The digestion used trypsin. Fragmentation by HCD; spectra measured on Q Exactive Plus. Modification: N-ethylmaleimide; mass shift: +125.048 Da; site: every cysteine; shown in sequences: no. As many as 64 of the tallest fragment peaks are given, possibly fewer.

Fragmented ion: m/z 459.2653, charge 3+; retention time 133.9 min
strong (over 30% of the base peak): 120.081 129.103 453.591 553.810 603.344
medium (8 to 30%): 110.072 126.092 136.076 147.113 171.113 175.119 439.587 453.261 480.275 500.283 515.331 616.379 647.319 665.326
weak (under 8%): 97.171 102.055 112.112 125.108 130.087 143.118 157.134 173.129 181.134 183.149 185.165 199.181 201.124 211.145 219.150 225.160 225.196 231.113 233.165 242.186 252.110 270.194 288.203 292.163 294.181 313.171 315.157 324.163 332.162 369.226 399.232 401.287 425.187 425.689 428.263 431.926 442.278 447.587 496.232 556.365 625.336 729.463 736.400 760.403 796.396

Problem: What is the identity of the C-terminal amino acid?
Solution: Residue: arginine (R).

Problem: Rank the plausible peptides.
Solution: RITEM[+15.9949]LTNLLR
Confidence: fairly confident, 90%

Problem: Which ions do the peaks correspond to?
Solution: 175.119 is y1; 288.203 is y2; 401.287 is y3; 515.331 is y4; 616.379 is y5; 729.463 is y6; 270.194 is b2; 500.283 is b4; 647.319 is b5; 324.163 is b5²⁺; 760.403 is b6; 315.157 is b5-H2O²⁺; 453.261 is p-H2O³⁺; 453.591 is p-NH3³⁺; 102.055 is E immonium

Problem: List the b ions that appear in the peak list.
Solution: b2, b4, b5 and b6.

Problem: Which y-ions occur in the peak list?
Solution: y1, y2, y3, y4, y5 and y6.